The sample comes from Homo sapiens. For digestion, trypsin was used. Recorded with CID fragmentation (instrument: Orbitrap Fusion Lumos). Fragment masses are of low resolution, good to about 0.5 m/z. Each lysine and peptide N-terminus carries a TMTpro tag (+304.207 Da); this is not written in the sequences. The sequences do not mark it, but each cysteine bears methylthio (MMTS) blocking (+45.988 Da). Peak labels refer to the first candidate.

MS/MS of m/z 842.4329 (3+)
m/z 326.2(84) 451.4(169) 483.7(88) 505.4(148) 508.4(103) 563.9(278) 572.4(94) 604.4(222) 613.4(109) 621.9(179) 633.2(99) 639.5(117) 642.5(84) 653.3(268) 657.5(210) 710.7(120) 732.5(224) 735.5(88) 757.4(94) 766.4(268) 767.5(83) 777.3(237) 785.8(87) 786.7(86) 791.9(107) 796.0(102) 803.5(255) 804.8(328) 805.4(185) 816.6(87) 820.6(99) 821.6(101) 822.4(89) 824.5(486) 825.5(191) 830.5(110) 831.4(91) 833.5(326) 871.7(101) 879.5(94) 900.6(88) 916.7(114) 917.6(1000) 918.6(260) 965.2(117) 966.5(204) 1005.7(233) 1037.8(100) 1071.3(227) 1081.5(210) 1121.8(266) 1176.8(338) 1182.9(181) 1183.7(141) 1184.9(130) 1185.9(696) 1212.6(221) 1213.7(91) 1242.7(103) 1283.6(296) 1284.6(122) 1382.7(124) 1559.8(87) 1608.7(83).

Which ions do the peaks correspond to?
653.3 y5, 766.4 y6, 879.5 y7, 966.5 y8, 1081.5 y9, 1212.6 y10, 1283.6 y11, 642.5 y11²⁺, 1382.7 y12, 1608.7 y14, 804.8 y14²⁺, 505.4 b2, 604.4 b3, 732.5 b4, 803.5 b5, 917.6 b6, 1242.7 b9, 657.5 b10²⁺, 1559.8 b12, 1005.7 b16²⁺, 1071.3 b17²⁺, 1121.8 b18²⁺, 1185.9 b19²⁺, 871.7 b14-H2O²⁺, 1176.8 b19-H2O²⁺, 767.5 y6 M+1, 918.6 b6 M+1, 1213.7 y10 M+1, 1284.6 y11 M+1

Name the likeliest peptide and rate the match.
SLVQANPEVAMDSIIHMTQH
Certainty: near certain

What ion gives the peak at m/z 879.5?
Identity of m/z 879.5: y7 - the last 7 residues (IIHMTQH), charge 1+.

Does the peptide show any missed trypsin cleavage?
None were missed.

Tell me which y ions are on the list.
y5, y6, y7, y8, y9, y10, y11, y12 and y14.

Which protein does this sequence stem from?
Acetyl-CoA carboxylase 1 (ACACA, Q13085), residues 2306 to 2325.